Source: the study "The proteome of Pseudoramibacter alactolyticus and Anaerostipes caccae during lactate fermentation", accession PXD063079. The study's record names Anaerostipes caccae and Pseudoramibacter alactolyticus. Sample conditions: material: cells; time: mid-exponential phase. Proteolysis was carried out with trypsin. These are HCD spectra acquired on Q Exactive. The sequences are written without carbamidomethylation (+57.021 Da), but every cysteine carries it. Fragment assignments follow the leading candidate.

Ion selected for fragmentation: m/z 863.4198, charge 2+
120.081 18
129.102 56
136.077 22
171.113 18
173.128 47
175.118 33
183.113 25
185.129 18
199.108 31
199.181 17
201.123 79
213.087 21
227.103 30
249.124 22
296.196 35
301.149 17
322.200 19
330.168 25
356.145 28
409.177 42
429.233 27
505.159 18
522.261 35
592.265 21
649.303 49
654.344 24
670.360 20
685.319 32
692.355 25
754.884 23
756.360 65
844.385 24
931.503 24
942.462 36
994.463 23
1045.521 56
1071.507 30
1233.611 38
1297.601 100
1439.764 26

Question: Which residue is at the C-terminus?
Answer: Lysine (K)

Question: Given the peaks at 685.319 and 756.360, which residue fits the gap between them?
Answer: The match is alanine (A): gap 71.041, residue mass 71.037.

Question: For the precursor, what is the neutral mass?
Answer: 1724.825 Da, the result of (m/z minus 1.00728) times 2.

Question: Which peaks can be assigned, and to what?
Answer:
409.177	y3 +M[Oxidation]DK
522.261	y4 +I
685.319	y5 +Y
756.360	y6 +A
942.462	y8 +SV
1071.507	y9 +E
1297.601	y11 +PE
649.303	y11++
201.123	b2 +VT
429.233	b4 +LD
129.102	y1-H2O
592.265	y10-NH3++
183.113	b2-H2O
296.196	b3-H2O
173.128	a2
171.113	int VA
199.108	int PE-CO
213.087	int DP
227.103	int PE
330.168	int TLD
356.145	int PEE
136.077	immonium Y

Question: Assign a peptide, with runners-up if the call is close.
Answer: {"VTLDPEESVAYIM[Oxidation]DK": "high"}

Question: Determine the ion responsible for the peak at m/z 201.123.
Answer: m/z 201.123, ion b2, the first 2 residues (VT), charge 1+.

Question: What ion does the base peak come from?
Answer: The peak at m/z 1297.601 is the ion y11, which here means the last 11 residues (PEESVAYIMDK), charge 1+.

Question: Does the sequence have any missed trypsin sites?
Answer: It has none.